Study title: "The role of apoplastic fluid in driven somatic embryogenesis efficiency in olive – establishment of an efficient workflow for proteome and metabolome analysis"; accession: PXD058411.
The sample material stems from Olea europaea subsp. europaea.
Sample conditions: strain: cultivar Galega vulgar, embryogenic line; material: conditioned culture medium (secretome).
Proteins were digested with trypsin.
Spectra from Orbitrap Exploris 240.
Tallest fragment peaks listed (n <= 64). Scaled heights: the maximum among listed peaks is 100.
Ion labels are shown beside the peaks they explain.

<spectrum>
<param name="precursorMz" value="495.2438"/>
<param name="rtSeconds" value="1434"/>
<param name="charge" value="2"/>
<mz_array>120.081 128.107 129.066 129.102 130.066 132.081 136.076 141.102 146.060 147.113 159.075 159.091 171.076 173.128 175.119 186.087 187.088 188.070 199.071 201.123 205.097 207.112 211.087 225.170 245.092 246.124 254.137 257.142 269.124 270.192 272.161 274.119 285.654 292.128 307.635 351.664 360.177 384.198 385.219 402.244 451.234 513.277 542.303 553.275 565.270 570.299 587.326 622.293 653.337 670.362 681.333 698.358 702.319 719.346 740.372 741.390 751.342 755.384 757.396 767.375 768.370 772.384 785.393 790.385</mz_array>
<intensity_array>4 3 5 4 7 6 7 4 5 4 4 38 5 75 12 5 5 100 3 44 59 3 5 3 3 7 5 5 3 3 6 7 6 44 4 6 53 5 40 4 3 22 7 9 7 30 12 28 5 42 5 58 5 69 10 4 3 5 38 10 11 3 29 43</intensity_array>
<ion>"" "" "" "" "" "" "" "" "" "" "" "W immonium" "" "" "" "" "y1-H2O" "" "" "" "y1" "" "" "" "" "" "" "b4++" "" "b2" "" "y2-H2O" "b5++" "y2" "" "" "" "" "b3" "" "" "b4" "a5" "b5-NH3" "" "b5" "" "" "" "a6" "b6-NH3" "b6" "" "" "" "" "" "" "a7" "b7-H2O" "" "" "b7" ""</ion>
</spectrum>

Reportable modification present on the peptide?
Nope.

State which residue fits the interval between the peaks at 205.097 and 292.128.
The gap equals 87.031 and corresponds to serine (S), which has a residue mass of 87.032.

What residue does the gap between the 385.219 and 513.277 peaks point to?
Subtraction gives 128.058, which matches the residue mass of glutamine (Q) (128.059).

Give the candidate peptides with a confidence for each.
1) RLDQGQSW: 99%